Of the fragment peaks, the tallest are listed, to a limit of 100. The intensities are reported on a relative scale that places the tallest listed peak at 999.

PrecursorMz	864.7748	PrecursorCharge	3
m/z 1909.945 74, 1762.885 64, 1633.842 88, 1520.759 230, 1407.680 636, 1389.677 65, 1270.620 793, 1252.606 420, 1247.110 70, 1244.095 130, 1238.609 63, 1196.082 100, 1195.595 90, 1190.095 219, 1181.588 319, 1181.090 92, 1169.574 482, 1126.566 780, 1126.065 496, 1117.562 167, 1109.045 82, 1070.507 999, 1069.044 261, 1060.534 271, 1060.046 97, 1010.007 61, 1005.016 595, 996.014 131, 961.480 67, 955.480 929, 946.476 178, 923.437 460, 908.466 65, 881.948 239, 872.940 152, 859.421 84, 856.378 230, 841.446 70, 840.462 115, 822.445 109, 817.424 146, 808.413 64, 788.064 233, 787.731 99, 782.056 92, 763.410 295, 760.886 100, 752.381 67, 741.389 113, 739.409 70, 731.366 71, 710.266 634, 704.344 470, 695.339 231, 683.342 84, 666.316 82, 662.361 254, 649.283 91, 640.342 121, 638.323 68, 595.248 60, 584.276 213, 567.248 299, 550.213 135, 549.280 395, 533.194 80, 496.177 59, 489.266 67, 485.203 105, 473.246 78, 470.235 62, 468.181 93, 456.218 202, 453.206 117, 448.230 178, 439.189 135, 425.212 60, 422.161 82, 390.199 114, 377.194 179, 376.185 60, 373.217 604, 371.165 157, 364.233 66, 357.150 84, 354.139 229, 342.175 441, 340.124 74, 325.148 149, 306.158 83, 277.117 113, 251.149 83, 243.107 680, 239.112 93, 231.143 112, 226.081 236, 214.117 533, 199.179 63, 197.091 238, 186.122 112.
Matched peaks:
ion	m/z
y2 +MR	306.158
y3 +A	377.194
y4 +A	448.230
y5 +T	549.280
y6 +L	662.361
y7 +T	763.410
y8 +C[Carbamidomethyl]	923.437
y9 +F	1070.507
y10 +V	1169.574
y11 +T	1270.620
y12 +H	1407.680
y12++	704.344
y13 +L	1520.759
y13++	760.886
y14 +L	1633.842
y14++	817.424
y15 +E	1762.885
y15++	881.948
y16 +F	1909.945
y16++	955.480
y17++ +V	1005.016
y18++ +Q	1069.044
y19++ +N	1126.065
y20++ +Q	1190.095
y21++ +N	1247.110
b2 +VN	214.117
b3 +Q	342.175
b4 +N	456.218
b5 +Q	584.276
b6 +V	683.342
y11-H2O	1252.606
y12-H2O	1389.677
y12-H2O++	695.339
y15-H2O++	872.940
y16-H2O++	946.476
y17-H2O++	996.014
y18-H2O++	1060.046
y18-NH3++	1060.534
y19-NH3++	1117.562
y20-H2O++	1181.090
y20-NH3++	1181.588
y21-NH3++	1238.609
b2-NH3	197.091
b3-NH3	325.148
b4-NH3	439.189
b5-NH3	567.248
b6-NH3	666.316
a2	186.122
internal HT	239.112
internal NQ	243.107
internal LH	251.149
internal FE	277.117
internal NQN	357.150
internal LLH	364.233
internal QNQ	371.165
internal VFE	376.185
internal FEL	390.199
internal QNQV	470.235
internal NQNQ	485.203
internal VFEL	489.266
y19++ 13C	1126.566
Suggested sequence: VNQNQVFELLHTVFC[Carbamidomethyl]TLTAAMR (confidence 99%)
Monoisotopic mass: 2591.2988 Da
Share of listed intensity explained: 76%
Bonds covered: 20 of 21
Source protein: WD repeat and FYVE domain-containing protein 3 (WDFY3, Q8IZQ1)
Residues: 676-697
Organism: Homo sapiens
Order not shown by the fragments: M21-R22

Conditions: The analysed material came from Homo sapiens. Instrument = Q Exactive.